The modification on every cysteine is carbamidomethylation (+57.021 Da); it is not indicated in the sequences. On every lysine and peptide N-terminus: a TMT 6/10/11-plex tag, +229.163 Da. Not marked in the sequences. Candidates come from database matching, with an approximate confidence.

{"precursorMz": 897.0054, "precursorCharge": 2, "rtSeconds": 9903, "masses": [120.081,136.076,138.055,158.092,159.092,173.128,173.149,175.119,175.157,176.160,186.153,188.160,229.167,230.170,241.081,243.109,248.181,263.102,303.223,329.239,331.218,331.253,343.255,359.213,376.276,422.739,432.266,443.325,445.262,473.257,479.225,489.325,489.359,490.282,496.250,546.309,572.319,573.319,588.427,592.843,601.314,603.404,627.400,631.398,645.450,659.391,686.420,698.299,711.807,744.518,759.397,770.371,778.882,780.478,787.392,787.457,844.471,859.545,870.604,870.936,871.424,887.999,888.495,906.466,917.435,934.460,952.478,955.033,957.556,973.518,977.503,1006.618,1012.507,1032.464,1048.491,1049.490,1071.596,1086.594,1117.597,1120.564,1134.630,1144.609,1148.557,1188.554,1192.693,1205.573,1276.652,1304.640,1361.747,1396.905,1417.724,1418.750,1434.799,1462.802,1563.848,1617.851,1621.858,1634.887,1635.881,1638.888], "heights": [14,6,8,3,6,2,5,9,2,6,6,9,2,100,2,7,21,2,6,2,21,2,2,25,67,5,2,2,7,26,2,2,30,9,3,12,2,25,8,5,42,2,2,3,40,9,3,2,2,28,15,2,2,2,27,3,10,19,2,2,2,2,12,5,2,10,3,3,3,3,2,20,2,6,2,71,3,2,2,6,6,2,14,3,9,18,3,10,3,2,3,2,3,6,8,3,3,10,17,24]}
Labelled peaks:
376.276	y1 +K
489.359	y2 +I
588.427	y3 +V
645.450	y4 +G
744.518	y5 +V
859.545	y6 +D
1006.618	y7 +F
1192.693	y8 +W
1434.799	y10 +NQ
359.213	b1 +E
473.257	b2 +N
601.314	b3 +Q
787.392	b4 +W
934.460	b5 +F
1049.490	b6 +D
1148.557	b7 +V
1205.573	b8 +G
1304.640	b9 +V
1417.724	b10 +I
770.371	b4-NH3
917.435	b5-NH3
1032.464	b6-NH3
1188.554	b8-NH3
331.218	a1
445.262	a2
573.319	a3
759.397	a4
906.466	a5
1120.564	a7
1276.652	a9
887.999	prec-H2O++
888.495	prec-NH3++
243.109	NQ internal
263.102	FD internal
120.081	imm F
159.092	imm W
230.170	intact tag
Best hit: ENQWFDVGVIK
Chance of being right: 0.99
Modified residues: only the fixed ones | Formula: C78[13C]8H131N17[15N]2O22 | Error: +2.1 ppm | Share of listed intensity explained: 71% | Cleavages seen: 10 of 10 | Species: Homo sapiens | Stretches of unproven order: none

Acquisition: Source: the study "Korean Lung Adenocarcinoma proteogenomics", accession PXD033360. This one is from Homo sapiens. The sample: material: lung tissue; clinical group: never-smoker lung adenocarcinoma without EGFR or ALK alteration; extract: tryptic peptides, high-pH reversed-phase fraction, global proteome; fraction: 22. The proteins were cleaved with trypsin. Fragmentation by HCD; spectra measured on Q Exactive.